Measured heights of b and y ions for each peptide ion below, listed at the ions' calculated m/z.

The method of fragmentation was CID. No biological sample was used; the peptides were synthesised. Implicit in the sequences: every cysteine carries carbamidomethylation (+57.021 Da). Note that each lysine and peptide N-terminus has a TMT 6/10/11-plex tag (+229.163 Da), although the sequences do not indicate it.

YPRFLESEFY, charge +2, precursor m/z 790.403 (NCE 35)
ion at 329.150, 10 [y2]
ion at 393.234, 8 [b1]
ion at 453.774, 1 [b5 2+]
ion at 458.192, 2 [y3]
ion at 490.286, 3 [b2]
ion at 518.295, 14 [b6 2+]
ion at 545.224, 1 [y4]
ion at 561.811, 5 [b7 2+]
ion at 594.290, 3 [y9 2+]
ion at 626.332, 51 [b8 2+]
ion at 646.387, 2 [b3]
ion at 699.866, 100 [b9 2+]
ion at 906.540, 1 [b5]
ion at 1035.583, 5 [b6]
ion at 1122.615, 2 [b7]
ion at 1187.573, 21 [y9]
ion at 1251.657, 17 [b8]
ion at 1398.725, 2 [b9]

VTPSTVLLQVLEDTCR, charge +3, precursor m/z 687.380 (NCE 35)
ion at 329.239, 3 [b1]
ion at 335.150, 12 [y2]
ion at 340.637, 1 [y5 2+]
ion at 430.286, 6 [b2]
ion at 436.197, 15 [y3]
ion at 446.713, 4 [y7 2+]
ion at 510.743, 3 [y8 2+]
ion at 551.224, 35 [y4]
ion at 567.285, 8 [y9 2+]
ion at 614.371, 10 [b4]
ion at 623.827, 12 [y10 2+]
ion at 673.361, 100 [y11 2+]
ion at 680.267, 27 [y5]
ion at 715.419, 3 [b5]
ion at 767.401, 8 [y13 2+]
ion at 793.351, 36 [y6]
ion at 814.487, 13 [b6]
ion at 815.927, 9 [y14 2+]
ion at 866.451, 3 [y15 2+]
ion at 892.419, 11 [y7]
ion at 927.571, 19 [b7]
ion at 1020.478, 7 [y8]
ion at 1040.655, 10 [b8]
ion at 1133.562, 2 [y9]
ion at 1168.714, 3 [b9]

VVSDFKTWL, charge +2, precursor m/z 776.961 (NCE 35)
ion at 329.239, 35 [b1]
ion at 428.307, 22 [b2]
ion at 515.339, 8 [b3]
ion at 567.850, 45 [b6 2+]
ion at 612.845, 4 [y8 2+]
ion at 618.374, 31 [b7 2+]
ion at 630.366, 100 [b4]
ion at 711.413, 33 [b8 2+]
ion at 776.487, 1 [y4]
ion at 777.434, 4 [b5]
ion at 923.555, 95 [y5]
ion at 1038.582, 12 [y6]
ion at 1125.614, 40 [y7]
ion at 1134.692, 3 [b6]
ion at 1224.683, 54 [y8]
ion at 1235.740, 2 [b7]

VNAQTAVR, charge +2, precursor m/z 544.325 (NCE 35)
ion at 175.119, 40 [y1]
ion at 274.187, 4 [y2]
ion at 329.239, 34 [b1]
ion at 345.224, 8 [y3]
ion at 380.209, 2 [y7 2+]
ion at 443.282, 26 [b2]
ion at 446.272, 12 [y4]
ion at 514.319, 58 [b3]
ion at 574.331, 10 [y5]
ion at 642.377, 28 [b4]
ion at 645.368, 27 [y6]
ion at 743.425, 32 [b5]
ion at 759.411, 100 [y7]
ion at 814.462, 93 [b6]
ion at 913.530, 84 [b7]

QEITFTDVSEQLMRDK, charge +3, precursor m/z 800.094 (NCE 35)
ion at 358.229, 14 [b1]
ion at 376.276, 39 [y1]
ion at 446.268, 2 [y5 2+]
ion at 487.271, 25 [b2]
ion at 491.303, 10 [y2]
ion at 510.297, 26 [y6 2+]
ion at 574.818, 2 [y7 2+]
ion at 600.355, 17 [b3]
ion at 618.334, 8 [y8 2+]
ion at 647.404, 4 [y3]
ion at 667.869, 100 [y9 2+]
ion at 701.403, 17 [b4]
ion at 725.382, 7 [y10 2+]
ion at 775.906, 12 [y11 2+]
ion at 778.444, 37 [y4]
ion at 848.472, 8 [b5]
ion at 849.440, 18 [y12 2+]
ion at 891.528, 5 [y5]
ion at 899.964, 30 [y13 2+]
ion at 949.519, 6 [b6]
ion at 954.490, 8 [b14 2+]
ion at 956.506, 30 [y14 2+]
ion at 1012.004, 60 [b15 2+]
ion at 1019.587, 4 [y6]
ion at 1021.027, 45 [y15 2+]
ion at 1064.546, 41 [b7]
ion at 1148.630, 1 [y7]
ion at 1163.615, 7 [b8]
ion at 1235.661, 4 [y8]
ion at 1250.647, 2 [b9]
ion at 1334.730, 3 [y9]
ion at 1379.689, 5 [b10]
ion at 1449.757, 2 [y10]
ion at 1507.748, 1 [b11]
ion at 1550.805, 2 [y11]
ion at 1798.921, 1 [y13]

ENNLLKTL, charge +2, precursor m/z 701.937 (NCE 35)
ion at 359.213, 14 [b1]
ion at 473.256, 7 [b2]
ion at 522.834, 6 [y7 2+]
ion at 585.866, 100 [b6 2+]
ion at 587.299, 32 [b3]
ion at 590.407, 26 [y3]
ion at 636.390, 66 [b7 2+]
ion at 813.467, 25 [b5]
ion at 816.576, 13 [y5]
ion at 930.619, 11 [y6]
ion at 1044.661, 25 [y7]

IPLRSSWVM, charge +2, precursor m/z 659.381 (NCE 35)
ion at 249.127, 1 [y2]
ion at 343.254, 38 [b1]
ion at 355.250, 4 [b4 2+]
ion at 398.766, 3 [b5 2+]
ion at 440.307, 1 [b2]
ion at 442.282, 4 [b6 2+]
ion at 522.238, 5 [y4]
ion at 535.321, 24 [b7 2+]
ion at 553.391, 3 [b3]
ion at 584.856, 63 [b8 2+]
ion at 609.270, 2 [y5]
ion at 765.371, 1 [y6]
ion at 878.455, 1 [y7]
ion at 883.556, 1 [b6]
ion at 975.508, 100 [y8]
ion at 1069.636, 6 [b7]
ion at 1168.704, 2 [b8]

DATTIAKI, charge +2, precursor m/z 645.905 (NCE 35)
ion at 345.197, 51 [b1]
ion at 387.768, 10 [y5 2+]
ion at 416.234, 22 [b2]
ion at 473.810, 2 [y7 2+]
ion at 489.360, 33 [y2]
ion at 517.282, 23 [b3]
ion at 560.397, 54 [y3]
ion at 580.358, 100 [b7 2+]
ion at 618.330, 26 [b4]
ion at 673.481, 24 [y4]
ion at 731.414, 29 [b5]
ion at 774.529, 34 [y5]
ion at 802.451, 22 [b6]
ion at 875.576, 32 [y6]
ion at 946.613, 40 [y7]

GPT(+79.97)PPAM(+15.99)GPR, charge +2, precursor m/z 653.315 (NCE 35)
ion at 287.192, 1 [b1]
ion at 565.258, 20 [b3]
ion at 644.318, 4 [y6]
ion at 741.371, 100 [y7]

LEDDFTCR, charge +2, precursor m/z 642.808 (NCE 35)
ion at 335.150, 2 [y2]
ion at 343.254, 8 [b1]
ion at 436.197, 2 [y3]
ion at 472.297, 13 [b2]
ion at 583.266, 93 [y4]
ion at 587.324, 65 [b3]
ion at 698.293, 57 [y5]
ion at 702.351, 100 [b4]
ion at 813.320, 11 [y6]
ion at 849.419, 14 [b5]
ion at 942.362, 12 [y7]
ion at 950.467, 12 [b6]
ion at 1110.497, 9 [b7]